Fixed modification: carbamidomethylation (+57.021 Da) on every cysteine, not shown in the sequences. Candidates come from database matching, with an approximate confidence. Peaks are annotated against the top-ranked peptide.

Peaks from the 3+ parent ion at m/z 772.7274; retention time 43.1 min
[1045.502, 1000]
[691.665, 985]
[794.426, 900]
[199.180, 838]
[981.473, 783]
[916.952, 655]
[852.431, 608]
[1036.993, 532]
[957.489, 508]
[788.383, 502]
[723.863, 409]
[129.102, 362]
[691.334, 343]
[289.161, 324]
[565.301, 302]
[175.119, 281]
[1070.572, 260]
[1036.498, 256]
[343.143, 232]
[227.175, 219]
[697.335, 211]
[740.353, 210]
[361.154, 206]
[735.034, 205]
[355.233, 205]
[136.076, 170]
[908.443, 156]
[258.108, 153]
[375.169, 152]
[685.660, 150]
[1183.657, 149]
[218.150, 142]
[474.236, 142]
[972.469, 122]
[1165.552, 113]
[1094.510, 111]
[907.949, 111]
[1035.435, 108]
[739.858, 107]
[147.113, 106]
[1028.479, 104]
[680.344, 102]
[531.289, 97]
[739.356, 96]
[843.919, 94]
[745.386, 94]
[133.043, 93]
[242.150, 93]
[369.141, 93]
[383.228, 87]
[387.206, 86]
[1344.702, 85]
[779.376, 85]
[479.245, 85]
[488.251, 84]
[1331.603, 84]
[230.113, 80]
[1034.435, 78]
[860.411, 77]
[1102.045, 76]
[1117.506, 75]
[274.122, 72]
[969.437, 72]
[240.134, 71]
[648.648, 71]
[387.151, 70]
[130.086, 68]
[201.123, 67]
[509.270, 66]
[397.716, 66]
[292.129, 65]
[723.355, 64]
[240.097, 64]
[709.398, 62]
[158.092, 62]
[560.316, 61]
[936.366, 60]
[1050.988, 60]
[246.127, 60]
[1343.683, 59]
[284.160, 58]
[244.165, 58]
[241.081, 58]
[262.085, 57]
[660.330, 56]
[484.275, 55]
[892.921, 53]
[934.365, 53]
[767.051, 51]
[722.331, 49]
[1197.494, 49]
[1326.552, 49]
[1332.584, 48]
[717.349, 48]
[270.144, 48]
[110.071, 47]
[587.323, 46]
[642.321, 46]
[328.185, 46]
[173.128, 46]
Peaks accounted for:
175.12: y(1) +R
289.16: y(2) +N
531.29: y(4) +IE
660.33: y(5) +E
860.41: y(7) +AE
565.30: y(9)++ +LR
680.34: y(11)++ +TE
723.86: y(12)++ +S
788.38: y(13)++ +E
852.43: y(14)++ +K
916.95: y(15)++ +E
981.47: y(16)++ +E
1045.50: y(17)++ +Q
697.34: y(17)+++
1102.05: y(18)++ +I
735.03: y(18)+++
227.18: b(2) +LI
355.23: b(3) +Q
484.28: b(4) +E
957.49: b(8)
479.25: b(8)++
158.09: y(1)-NH3
642.32: y(5)-H2O
779.38: y(13)-H2O++
843.92: y(14)-NH3++
907.95: y(15)-H2O++
908.44: y(15)-NH3++
972.47: y(16)-H2O++
1036.50: y(17)-H2O++
1036.99: y(17)-NH3++
199.18: a(2)
767.05: parent-NH3+++
230.11: internal QE-CO
240.10: internal QE-H2O
242.15: internal IQ
258.11: internal QE
369.14: internal QEE-H2O
387.15: internal QEE
Top candidate: LIQEEKESTELRAEEIENR - 0.99
Modified residues: none
Error: -0.0 ppm
Intensity explained: 55%
Cleavages seen: 14 of 18
Protein match: Liprin-alpha-2 (PPFIA2, O75334)
Protein positions: 666-684
Observed mass: 2315.160 Da
Order not fixed by the main ion series: T9-E10, L11-R12, A13-E14, I16-E17

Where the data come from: Derived from Homo sapiens. The sample: clinical group: histologically normal; time: adult; material: frontal cortex; extract: basic reversed-phase peptide fractionation; method: basic reversed-phase fractionation, LTQ Orbitrap Elite; fraction: 08. The peptides come from proteins digested with trypsin. The fragmentation method was HCD.